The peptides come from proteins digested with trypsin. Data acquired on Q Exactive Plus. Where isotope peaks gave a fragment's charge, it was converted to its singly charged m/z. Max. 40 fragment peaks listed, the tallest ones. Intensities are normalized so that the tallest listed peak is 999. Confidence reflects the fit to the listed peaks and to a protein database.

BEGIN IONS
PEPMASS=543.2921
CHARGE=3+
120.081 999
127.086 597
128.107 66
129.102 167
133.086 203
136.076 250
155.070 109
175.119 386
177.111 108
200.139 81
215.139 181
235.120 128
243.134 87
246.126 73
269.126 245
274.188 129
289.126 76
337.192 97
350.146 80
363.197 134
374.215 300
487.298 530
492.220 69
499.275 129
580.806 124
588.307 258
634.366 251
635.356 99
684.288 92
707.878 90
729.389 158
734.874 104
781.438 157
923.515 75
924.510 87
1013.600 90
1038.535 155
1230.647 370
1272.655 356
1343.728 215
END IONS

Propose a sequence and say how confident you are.
IELPHDAAFFIAQR (99%)

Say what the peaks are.
120.08 [imm(F)], 487.30 [y4], 175.12 [y1], 1272.66 [y11], 374.22 [y3], 588.31 [y10^2], 634.37 [y5], 215.14 [a2], 781.44 [y6], 1038.54 [y9], 235.12 [int. PH], 924.51 [y8 M+1], 243.13 [b2], 350.15 [int. PHD], 923.52 [y8], 492.22 [int. PHDAA]

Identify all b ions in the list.
b2.

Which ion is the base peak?
The peak at m/z 120.081 is the ion imm(F), which here means the immonium ion of phenylalanine.

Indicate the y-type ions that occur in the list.
y1, y3, y4, y5, y6, y8, y9, y10 and y11.

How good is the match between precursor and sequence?
The deviation from the calculated m/z of 543.2912 is +1.6 ppm.